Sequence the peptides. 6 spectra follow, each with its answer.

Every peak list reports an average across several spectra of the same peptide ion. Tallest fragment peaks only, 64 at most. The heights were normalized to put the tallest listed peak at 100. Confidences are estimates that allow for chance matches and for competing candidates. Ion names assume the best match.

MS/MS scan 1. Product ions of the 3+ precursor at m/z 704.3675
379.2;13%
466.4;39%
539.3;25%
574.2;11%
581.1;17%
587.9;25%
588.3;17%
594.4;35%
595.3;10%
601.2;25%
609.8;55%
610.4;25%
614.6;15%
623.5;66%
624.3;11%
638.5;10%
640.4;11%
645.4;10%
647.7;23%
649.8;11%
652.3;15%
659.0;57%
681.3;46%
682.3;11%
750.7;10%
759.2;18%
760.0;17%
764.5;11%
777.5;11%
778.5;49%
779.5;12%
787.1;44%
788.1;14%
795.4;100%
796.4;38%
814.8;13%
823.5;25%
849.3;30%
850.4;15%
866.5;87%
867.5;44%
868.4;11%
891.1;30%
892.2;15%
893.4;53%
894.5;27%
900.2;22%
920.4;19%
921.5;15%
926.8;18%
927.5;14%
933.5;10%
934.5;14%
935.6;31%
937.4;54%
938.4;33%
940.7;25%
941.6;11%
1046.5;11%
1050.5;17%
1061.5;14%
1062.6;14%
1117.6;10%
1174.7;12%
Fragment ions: 379.2: y3; 466.4: y4; 594.4: y5; 681.3: y6; 795.4: y7; 866.5: y8; 937.4: y9; 1050.5: y10; 609.8: y12++; 787.1: y15++; 900.2: y17++; 935.6: y18++; 539.3: b5; 764.5: b7; 893.4: b8; 1061.5: b10; 1174.7: b11; 587.9: b11++; 623.5: b12++; 659.0: b13++; 823.5: b16++; 940.7: b18++; 920.4: y9-NH3; 595.3: y5 iso1; 682.3: y6 iso1; 796.4: y7 iso1; 867.5: y8 iso1; 894.5: b8 iso1; 921.5: y9-NH3 iso1; 938.4: y9 iso1
Candidates, best first: {"LKAPEPQEPALAANSQSFGR": "very strong"}
PTMs: none
Calculated mass: 2110.0807 Da
Matched intensity: 66%
Bond coverage: 14 of 19
Order taken from the database: L1-K2, P4-E5, P6-Q7, P9-A10, G19-R20

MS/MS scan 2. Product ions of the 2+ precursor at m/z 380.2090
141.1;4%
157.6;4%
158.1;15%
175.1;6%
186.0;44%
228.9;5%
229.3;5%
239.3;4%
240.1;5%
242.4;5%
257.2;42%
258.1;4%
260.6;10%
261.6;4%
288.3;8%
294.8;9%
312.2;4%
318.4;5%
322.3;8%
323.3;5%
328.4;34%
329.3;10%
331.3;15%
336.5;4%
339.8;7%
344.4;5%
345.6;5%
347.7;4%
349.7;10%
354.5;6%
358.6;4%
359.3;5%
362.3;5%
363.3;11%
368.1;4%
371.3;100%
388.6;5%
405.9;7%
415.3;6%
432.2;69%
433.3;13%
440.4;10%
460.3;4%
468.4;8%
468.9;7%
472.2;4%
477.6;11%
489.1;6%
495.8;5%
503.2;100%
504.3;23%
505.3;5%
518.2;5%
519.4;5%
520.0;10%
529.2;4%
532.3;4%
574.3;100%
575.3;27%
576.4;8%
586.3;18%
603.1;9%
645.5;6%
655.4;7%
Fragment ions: 175.1: y1; 288.3: y2; 432.2: y4; 503.2: y5; 574.3: y6; 186.0: b2; 257.2: b3; 472.2: b6; 240.1: b3-NH3; 368.1: b5-NH3; 158.1: a2 or y1-NH3; 371.3: precursor-H2O++; 433.3: y4 iso1; 504.3: y5 iso1; 575.3: y6 iso1
Candidates, best first: {"NAAAGSLR": "very strong"}
PTMs: none
Calculated mass: 758.4035 Da
Matched intensity: 61%
Bond coverage: 5 of 7
Order taken from the database: N1-A2, G5-S6

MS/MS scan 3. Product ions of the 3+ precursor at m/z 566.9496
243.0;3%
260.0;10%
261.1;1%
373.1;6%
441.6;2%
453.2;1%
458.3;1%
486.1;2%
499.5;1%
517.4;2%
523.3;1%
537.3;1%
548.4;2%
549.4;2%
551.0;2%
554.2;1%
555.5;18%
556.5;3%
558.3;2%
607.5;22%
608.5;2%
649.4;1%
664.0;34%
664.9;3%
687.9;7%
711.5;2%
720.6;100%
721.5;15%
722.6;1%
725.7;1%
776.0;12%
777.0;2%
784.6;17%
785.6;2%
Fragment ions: 607.5: y11++; 664.0: y12++; 720.6: y13++; 784.6: y14++; 260.0: b2; 373.1: b3; 243.0: b2-NH3
Candidates, best first: {"MQLIGGTWYGGEMKK": "very strong"}
PTMs: none
Calculated mass: 1697.8269 Da
Matched intensity: 67%
Bond coverage: 4 of 14
Order taken from the database: G5-K15

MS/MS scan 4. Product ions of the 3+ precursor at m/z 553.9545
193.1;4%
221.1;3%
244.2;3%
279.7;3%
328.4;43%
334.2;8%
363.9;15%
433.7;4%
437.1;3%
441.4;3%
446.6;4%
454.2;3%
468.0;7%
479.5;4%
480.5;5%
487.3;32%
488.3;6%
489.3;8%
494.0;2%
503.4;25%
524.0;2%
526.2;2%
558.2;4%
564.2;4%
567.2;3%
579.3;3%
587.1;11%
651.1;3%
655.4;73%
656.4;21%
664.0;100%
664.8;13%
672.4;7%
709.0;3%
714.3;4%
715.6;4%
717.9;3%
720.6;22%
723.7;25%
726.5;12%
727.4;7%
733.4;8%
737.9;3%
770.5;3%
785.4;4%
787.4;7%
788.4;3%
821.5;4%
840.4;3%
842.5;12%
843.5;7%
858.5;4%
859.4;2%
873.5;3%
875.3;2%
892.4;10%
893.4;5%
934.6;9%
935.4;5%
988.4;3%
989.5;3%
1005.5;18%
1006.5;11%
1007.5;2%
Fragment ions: 487.3: y4; 279.7: y5++; 655.4: y6; 328.4: y6++; 726.5: y7; 363.9: y7++; 873.5: y8; 494.0: y9++; 664.0: y12++; 720.6: y13++; 221.1: b2; 334.2: b3; 787.4: b7; 934.6: b8; 1005.5: b9; 503.4: b9++; 587.1: b11++; 193.1: a2; 488.3: y4 iso1; 656.4: y6 iso1; 788.4: b7 iso1; 935.4: b8 iso1; 1006.5: b9 iso1
Candidates, best first: {"GYLPENLFAPAPQSR": "very strong"}
PTMs: none
Calculated mass: 1658.8417 Da
Matched intensity: 68%
Bond coverage: 8 of 14
Order taken from the database: G1-Y2, P4-N6, P12-R15

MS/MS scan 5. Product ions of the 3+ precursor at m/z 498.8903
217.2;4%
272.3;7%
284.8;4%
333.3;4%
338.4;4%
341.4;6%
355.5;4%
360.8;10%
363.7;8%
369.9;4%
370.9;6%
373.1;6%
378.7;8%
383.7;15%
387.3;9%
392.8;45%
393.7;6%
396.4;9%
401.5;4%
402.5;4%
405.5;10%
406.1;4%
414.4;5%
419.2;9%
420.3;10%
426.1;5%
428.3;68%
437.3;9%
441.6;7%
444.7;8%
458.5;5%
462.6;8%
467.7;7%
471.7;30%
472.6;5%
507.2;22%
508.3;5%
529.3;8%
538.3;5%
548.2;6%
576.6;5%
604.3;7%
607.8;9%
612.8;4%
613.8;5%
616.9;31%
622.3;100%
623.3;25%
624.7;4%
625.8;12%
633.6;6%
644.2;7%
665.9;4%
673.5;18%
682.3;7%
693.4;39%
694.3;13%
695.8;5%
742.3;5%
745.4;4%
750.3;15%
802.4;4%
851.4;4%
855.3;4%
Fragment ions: 333.3: y3; 420.3: y4; 507.2: y5; 622.3: y6; 693.4: y7; 750.3: y8; 851.4: y9; 625.8: y12++; 682.3: y13++; 644.2: b5; 745.4: b6; 802.4: b7; 437.3: b8++; 538.3: b10++; 604.3: y6-H2O; 616.9: y12-H2O++; 673.5: y13-H2O++; 392.8: b7-H2O++; 428.3: b8-H2O++; 529.3: b10-H2O++; 508.3: y5 iso1; 623.3: y6 iso1; 694.3: y7 iso1
Candidates, best first: {"MLHDM(+15.99)TGADSSVSK": "strong"}
PTMs: oxidation on M5
Calculated mass: 1493.6490 Da
Matched intensity: 62%
Bond coverage: 9 of 13
Order taken from the database: H3-M5, V12-K14

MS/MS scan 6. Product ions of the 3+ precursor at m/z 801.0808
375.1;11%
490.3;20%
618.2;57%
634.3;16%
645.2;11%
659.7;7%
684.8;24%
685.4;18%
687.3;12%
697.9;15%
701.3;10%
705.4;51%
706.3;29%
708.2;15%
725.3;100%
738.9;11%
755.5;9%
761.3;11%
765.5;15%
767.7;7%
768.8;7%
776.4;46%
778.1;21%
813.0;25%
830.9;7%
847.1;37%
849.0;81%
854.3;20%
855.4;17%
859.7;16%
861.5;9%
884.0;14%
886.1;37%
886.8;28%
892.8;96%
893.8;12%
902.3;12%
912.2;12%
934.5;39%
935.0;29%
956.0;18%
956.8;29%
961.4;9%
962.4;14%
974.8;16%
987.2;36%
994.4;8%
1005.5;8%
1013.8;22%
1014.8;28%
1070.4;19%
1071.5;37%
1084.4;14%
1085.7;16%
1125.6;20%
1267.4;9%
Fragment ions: 375.1: y3; 490.3: y4; 618.2: y6; 705.4: y7; 776.4: y8; 847.1: y9; 934.5: y10; 725.3: b7; 854.3: b8; 1125.6: b11; 634.3: b13++; 684.8: b14++; 778.1: b16++; 849.0: b18++; 892.8: b19++; 956.8: b21++; 687.3: y7-H2O; 830.9: y18-NH3++; 912.2: b20-H2O++; 706.3: y7 iso1
Candidates, best first: {"LC(+57.02)AAPLVEGTLAATVSAASGADIDK": "strong"}
PTMs: carbamidomethylation on C2
Calculated mass: 2400.2206 Da
Matched intensity: 55%
Bond coverage: 12 of 24
Order taken from the database: L1-V7, G9-L11, G20-A21, I23-K25

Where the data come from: Source organism: Escherichia coli. Precursor fragmentation: CID. Fragment m/z values are accurate only to about 0.5.